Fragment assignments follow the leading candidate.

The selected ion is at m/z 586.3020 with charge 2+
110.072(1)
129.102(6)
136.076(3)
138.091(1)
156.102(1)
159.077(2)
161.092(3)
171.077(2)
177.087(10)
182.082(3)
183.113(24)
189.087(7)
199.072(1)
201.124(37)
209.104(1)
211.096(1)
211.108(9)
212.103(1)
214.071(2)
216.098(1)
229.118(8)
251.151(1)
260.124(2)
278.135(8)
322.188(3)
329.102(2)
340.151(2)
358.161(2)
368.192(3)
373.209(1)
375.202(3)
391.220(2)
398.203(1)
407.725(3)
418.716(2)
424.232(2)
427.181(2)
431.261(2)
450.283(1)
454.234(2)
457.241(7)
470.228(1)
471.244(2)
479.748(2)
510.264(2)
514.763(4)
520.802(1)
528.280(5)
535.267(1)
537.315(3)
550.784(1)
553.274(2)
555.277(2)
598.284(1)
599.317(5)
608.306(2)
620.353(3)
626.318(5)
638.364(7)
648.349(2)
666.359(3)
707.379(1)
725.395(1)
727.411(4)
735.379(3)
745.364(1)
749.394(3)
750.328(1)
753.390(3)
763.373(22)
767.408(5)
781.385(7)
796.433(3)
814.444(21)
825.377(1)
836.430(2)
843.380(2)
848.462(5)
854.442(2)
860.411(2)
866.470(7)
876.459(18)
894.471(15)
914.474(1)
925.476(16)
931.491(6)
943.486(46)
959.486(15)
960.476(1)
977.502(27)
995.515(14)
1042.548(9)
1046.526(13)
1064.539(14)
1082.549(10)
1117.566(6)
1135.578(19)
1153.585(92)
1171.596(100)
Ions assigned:
- p, 1171.596
- y9, 943.486
- a2, 201.124
- b9-H2O, 977.502
- b7-H2O, 763.373
- y8, 814.444
- b8-H2O, 876.459
- y9-H2O, 925.476
- b8, 894.471
- b10-H2O, 1064.539
- b9, 995.515
- y2, 177.087
- b10, 1082.549
- y10, 1042.548
- b2-H2O, 211.108
- b2, 229.118
- y3, 278.135
- int(TS), 189.087
- a8, 866.470
- b7, 781.385
- b6-H2O, 626.318
- y6, 599.317
- y5, 528.280
- y7, 727.411
- int(TS-CO), 161.092
- int(AHL), 322.188
- y8 2+, 407.725
- a7, 753.390
- y8-H2O, 796.433
- b3-H2O, 340.151
- y2-H2O, 159.077
- b3, 358.161
- b4-H2O, 427.181
- y5-H2O, 510.264
- y3-H2O, 260.124
- y4, 391.220
- int(TS-H2O), 171.077
- b5-H2O, 555.277
- int(SKAH), 424.232
- int(KAHL), 450.283
- int(HL), 251.151
- immonium H, 110.072
- y4-H2O, 373.209
- int(AH), 209.104
Sequences that fit: {"EVESKAHLTSA": "firm"}
Calculated mass: 1170.5881 Da
Precursor mass error: +1.2 ppm
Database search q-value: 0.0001

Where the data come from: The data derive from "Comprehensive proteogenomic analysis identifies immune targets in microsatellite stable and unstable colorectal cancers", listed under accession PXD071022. Material from Homo sapiens was analysed. Experimental condition: material: primary tumor tissue (colon); clinical group: colorectal adenocarcinoma; extract: HLA class I peptides (W6/32 immunoprecipitation). The peptides were measured without protease digestion. Mass spectrometer used: Orbitrap Ascend.